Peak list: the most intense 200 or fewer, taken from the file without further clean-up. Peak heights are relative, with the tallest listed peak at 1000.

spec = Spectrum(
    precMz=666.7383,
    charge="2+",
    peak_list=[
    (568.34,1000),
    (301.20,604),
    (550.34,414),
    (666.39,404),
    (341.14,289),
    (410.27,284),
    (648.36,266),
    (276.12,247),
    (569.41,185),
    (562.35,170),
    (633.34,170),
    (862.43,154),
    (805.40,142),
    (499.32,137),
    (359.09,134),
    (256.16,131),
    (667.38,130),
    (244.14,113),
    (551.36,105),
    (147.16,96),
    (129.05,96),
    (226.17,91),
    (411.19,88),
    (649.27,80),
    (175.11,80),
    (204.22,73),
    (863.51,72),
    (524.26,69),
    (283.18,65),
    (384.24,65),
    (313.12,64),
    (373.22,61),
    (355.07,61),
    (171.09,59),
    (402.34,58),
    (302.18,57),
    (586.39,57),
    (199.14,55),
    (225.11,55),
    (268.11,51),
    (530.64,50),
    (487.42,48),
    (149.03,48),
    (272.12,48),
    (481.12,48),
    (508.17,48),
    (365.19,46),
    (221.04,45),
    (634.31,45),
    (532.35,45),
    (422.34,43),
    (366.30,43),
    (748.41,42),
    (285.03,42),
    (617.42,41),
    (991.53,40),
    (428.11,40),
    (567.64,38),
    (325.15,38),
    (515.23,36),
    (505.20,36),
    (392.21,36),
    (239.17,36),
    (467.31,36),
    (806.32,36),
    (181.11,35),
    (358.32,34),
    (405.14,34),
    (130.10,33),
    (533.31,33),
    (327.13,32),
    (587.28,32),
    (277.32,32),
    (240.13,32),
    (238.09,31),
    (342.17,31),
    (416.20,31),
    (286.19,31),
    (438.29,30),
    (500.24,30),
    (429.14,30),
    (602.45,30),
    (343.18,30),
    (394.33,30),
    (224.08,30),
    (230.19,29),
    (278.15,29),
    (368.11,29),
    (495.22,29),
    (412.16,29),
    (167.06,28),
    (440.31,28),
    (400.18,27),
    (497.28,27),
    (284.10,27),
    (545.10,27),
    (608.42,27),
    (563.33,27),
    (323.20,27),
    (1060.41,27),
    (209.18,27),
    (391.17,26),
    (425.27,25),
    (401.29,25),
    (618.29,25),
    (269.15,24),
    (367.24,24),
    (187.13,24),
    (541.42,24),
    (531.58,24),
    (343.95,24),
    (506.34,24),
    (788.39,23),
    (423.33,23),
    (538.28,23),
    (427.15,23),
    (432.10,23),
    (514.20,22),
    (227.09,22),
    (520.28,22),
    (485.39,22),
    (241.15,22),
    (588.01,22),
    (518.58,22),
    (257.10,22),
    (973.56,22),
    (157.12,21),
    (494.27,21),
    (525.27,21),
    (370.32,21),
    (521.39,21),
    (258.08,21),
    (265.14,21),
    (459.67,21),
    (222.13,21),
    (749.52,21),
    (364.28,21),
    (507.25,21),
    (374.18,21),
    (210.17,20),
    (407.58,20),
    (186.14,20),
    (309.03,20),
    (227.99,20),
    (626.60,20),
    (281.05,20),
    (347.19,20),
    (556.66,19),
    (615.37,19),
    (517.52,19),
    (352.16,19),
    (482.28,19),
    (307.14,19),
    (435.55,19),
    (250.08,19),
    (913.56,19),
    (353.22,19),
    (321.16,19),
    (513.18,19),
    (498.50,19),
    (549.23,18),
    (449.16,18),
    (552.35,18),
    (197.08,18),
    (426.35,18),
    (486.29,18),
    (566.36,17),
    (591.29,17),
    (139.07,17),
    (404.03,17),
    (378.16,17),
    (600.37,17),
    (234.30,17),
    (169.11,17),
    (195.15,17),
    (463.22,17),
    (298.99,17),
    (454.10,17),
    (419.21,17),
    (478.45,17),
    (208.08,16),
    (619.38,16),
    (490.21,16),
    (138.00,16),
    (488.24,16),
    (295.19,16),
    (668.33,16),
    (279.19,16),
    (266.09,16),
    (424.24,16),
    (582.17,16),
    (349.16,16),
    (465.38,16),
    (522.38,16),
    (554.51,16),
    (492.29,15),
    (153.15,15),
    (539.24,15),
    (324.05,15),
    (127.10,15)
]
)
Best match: SSS(+79.97)EGGDAGNDTR
Chance of being right: 60%
Other possibilities: S(+79.97)SSEGGDAGNDTR, probability 25%; SS(+79.97)SEGGDAGNDTR, probability 10%
Source protein: Hepatoma-derived growth factor-related protein 3 (Hdgfl3, Q9JMG7) | Measured neutral mass: 1331.462 Da
Peak labels (first sequence): 147.16 = a2; 244.14 = b3-H3PO4; 276.12 = y2; 391.17 = y3; 505.20 = y4; 562.35 = y5; 563.33 = y5+i; 633.34 = y6; 634.31 = y6+i; 748.41 = y7; 749.52 = y7+i; 788.39 = y8-NH3; 805.40 = y8; 806.32 = y8+i; 862.43 = y9; 863.51 = y9+i; 991.53 = y10

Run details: Organism of origin: Mus musculus. Tandem mass spectra were obtained on Orbitrap Fusion Lumos. Expect fragment mass errors of up to 0.5 m/z.